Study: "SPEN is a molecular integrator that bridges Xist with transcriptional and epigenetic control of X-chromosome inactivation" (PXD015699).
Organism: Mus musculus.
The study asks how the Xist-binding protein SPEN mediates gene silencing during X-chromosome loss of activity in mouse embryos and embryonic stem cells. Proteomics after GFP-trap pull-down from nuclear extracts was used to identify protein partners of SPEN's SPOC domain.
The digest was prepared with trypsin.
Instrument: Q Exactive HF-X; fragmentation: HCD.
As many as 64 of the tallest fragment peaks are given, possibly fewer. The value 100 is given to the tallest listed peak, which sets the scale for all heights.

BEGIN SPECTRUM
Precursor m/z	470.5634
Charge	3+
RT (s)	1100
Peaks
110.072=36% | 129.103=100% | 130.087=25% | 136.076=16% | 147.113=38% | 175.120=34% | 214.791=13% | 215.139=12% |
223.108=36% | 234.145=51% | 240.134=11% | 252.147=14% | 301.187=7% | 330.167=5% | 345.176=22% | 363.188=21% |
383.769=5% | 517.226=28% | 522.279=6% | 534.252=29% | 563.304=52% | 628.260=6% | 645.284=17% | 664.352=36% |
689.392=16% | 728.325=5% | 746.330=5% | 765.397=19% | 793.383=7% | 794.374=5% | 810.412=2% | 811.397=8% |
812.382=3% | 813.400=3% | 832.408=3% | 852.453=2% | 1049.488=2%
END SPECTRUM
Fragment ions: y_1 147.113, y_2 234.145, y_3 363.188, y_5 563.304, y_6 664.352, y_7 765.397, b_5 517.226, b_6 645.284, b_7 746.330, y_1-H2O 129.103, y_1-NH3 130.087, y_3-H2O 345.176, b_2-H2O 240.134, b_6-NH3 628.260, b_7-H2O 728.325, int(SIE) 330.167
Candidate sequences:
1. KEGSDQTTSIESK [secure]
PTMs: none
Molecular formula: C56H96N16O26
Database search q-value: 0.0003